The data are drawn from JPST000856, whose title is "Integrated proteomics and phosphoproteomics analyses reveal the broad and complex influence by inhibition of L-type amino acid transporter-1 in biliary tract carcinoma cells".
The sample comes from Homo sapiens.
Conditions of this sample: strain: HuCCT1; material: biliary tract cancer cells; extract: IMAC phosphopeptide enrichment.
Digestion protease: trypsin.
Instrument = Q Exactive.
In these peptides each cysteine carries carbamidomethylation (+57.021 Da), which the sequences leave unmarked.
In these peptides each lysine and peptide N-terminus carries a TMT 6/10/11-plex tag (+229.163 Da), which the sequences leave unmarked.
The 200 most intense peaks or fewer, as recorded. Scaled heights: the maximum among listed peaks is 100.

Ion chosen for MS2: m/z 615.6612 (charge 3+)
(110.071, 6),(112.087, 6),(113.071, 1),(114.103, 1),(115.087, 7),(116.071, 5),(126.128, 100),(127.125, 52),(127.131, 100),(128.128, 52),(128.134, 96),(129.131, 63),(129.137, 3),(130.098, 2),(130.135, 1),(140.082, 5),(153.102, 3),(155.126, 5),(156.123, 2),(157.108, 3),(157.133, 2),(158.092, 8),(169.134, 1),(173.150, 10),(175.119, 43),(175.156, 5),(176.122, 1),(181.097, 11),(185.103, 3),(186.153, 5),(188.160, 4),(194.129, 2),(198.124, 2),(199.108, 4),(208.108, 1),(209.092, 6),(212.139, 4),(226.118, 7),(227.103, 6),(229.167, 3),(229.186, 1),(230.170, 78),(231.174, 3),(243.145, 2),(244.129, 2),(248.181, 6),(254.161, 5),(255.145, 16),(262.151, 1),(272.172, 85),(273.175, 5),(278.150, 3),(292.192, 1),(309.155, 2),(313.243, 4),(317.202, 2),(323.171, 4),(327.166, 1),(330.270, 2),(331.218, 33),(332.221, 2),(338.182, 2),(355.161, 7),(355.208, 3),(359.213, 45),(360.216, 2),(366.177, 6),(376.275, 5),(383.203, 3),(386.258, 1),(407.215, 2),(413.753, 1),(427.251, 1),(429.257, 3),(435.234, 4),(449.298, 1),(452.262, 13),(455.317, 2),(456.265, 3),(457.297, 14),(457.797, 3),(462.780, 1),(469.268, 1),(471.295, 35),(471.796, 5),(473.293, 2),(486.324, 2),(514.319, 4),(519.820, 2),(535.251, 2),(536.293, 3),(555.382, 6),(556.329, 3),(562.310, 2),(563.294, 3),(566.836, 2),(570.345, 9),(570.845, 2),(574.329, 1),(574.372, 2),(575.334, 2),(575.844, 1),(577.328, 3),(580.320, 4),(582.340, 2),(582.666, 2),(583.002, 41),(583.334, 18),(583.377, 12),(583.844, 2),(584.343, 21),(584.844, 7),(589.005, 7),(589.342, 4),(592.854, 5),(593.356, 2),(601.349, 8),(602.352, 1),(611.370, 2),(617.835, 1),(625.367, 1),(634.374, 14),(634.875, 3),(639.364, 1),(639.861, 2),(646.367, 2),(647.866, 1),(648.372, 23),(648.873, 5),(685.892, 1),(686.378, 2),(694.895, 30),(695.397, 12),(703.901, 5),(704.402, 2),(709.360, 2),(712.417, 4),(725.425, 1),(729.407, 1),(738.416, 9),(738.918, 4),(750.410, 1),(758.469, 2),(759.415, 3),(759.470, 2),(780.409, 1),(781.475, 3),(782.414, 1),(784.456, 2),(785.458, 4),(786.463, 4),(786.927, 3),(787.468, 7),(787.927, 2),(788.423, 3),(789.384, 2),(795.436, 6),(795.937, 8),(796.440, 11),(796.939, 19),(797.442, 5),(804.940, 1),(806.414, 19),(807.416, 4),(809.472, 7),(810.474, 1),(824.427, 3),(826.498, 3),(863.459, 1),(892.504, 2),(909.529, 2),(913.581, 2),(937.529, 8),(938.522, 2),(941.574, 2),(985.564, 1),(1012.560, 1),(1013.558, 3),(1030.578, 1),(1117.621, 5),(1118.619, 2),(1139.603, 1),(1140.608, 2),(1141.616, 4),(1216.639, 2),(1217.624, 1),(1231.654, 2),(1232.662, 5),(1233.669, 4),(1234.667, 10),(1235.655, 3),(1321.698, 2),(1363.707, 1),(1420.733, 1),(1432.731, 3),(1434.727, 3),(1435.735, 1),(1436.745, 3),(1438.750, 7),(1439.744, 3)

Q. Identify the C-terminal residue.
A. Arginine (R).

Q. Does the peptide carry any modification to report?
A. Yes. Modification list: phosphorylation on T9.

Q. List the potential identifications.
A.
1. EPQKPEQPT[+79.9663]PR (very high)

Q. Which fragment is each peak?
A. reporter ion (126.128); reporter ion (127.131); reporter ion (128.134); y2+ (272.172); tag ion (230.170); reporter ion (129.131); reporter ion (128.128); reporter ion (127.125); b1+ (359.213); y1+ (175.119); p-H3PO4+++ (583.002); b4++ (471.295); a1+ (331.218); y10-H3PO4++ (694.895); b7++ (648.372); b6++ (584.343); y7-H3PO4+ (806.414); p-H3PO4+++ 13C (583.334); y2-NH3+ (255.145); y4-H3PO4+ (452.262); y10-H3PO4++ 13C (695.397); int. PQK (583.377); b9-H3PO4++ (738.416); y1-NH3+ (158.092); int. PQKPEQ (937.529); int. PEQ (355.161); int. PQ (226.118); int. PQKPE (809.472); b6++ 13C (584.844); int. PE-H2O (209.092); Imm-R-NH3 (112.087); int. PE (227.103); y2-H2O+ (254.161); b4++ 13C (471.796); y2+ 13C (273.175); b7++ 13C (648.873); y5-H3PO4+ (580.320); int. QKPE (712.417); y7-H3PO4+ 13C (807.416); int. PE-CO (199.108); b9-H3PO4++ 13C (738.918); y3-H3PO4+ (355.208); a3+ (556.329); tag ion 13C (231.174); y1-H2O+ (157.108); b2+ (456.265); reporter ion (129.137); b1+ 13C (360.216); b4+ (941.574); a1+ 13C (332.221); b6-H2O++ (575.334); y8-H3PO4++ (582.340); int. KP (455.317); y9-H3PO4++ (646.367); int. QK (486.324); int. PQ-CO (198.124); y6-H3PO4+ (709.360); a4+ (913.581); b5++ (519.820); b7-NH3++ (639.861); b4-NH3++ (462.780); reporter ion (130.135); y1+ 13C (176.122); b7-H2O++ (639.364); int. PQKPE 13C (810.474)

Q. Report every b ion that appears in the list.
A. b1, b2, b4, b5, b6 and b7.

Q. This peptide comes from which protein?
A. WASH complex subunit 2A (WASHC2A, Q641Q2), residues 429 to 439 (not unique: other genes encoding it, 1).

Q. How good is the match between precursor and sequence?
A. Against the calculated m/z of 615.6606, the error is +1.0 ppm.

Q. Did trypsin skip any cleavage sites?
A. None present.